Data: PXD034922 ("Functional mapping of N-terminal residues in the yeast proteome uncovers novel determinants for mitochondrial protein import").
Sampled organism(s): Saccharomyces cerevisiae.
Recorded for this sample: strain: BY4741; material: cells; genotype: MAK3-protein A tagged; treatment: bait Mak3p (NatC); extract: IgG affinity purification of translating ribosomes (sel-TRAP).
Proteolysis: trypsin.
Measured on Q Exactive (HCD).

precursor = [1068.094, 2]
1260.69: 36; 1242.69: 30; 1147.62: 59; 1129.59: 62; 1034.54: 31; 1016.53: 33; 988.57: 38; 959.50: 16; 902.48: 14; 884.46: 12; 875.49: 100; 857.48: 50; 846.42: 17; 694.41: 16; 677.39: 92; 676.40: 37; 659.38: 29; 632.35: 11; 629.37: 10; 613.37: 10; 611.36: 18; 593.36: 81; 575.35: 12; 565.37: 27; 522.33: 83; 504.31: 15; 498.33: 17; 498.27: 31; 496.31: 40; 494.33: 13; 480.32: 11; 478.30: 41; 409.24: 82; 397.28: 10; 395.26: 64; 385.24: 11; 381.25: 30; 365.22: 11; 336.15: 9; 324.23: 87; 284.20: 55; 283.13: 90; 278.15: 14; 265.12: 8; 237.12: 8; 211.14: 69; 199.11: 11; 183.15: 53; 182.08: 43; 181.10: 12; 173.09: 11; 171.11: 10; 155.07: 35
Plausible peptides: {"GLILTMGSFGGLIPTPLLATY": "99%"}
Mods: none | Elemental formula: C101H163N21O27S | Share of listed intensity explained: 79% | Bonds covered: 11 of 20 | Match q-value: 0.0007 | From protein: Very-long-chain 3-oxoacyl-CoA reductase (IFA38, P38286) | Location: 203-223 | Neutral mass: 2134.173 Da | Cleavage: one end was not made by the enzyme | Residues the ladder does not order: G1-L2, G7-G11, P14-T15, P16-A19
Fragment ions:
| m/z | ion |
|---|---|
| 171.11 | b2 |
| 173.09 | int(AT) |
| 181.10 | int(PT-H2O) |
| 182.08 | y1 |
| 183.15 | int(IP-CO) |
| 199.11 | int(PT) |
| 211.14 | int(IP) |
| 265.12 | y2-H2O |
| 283.13 | y2 |
| 284.20 | b3 |
| 324.23 | int(LIP) |
| 336.15 | y3-H2O |
| 381.25 | int(GLIP) |
| 395.26 | int(PLLA) |
| 397.28 | b4 |
| 409.24 | int(IPTP) |
| 480.32 | b5-H2O |
| 496.31 | int(PLLAT) |
| 498.33 | b5 |
| 522.33 | int(PTPLL) |
| 593.36 | int(PTPLLA) |
| 611.36 | b6-H2O |
| 629.37 | b6 |
| 659.38 | y6-H2O |
| 677.39 | y6 |
| 857.48 | y8-H2O |
| 875.49 | y8 |
| 902.48 | b9-H2O |
| 959.50 | b10-H2O |
| 988.57 | y9 |
| 1016.53 | b11-H2O |
| 1034.54 | b11 |
| 1147.62 | b12 |
| 1242.69 | b13-H2O |
| 1260.69 | b13 |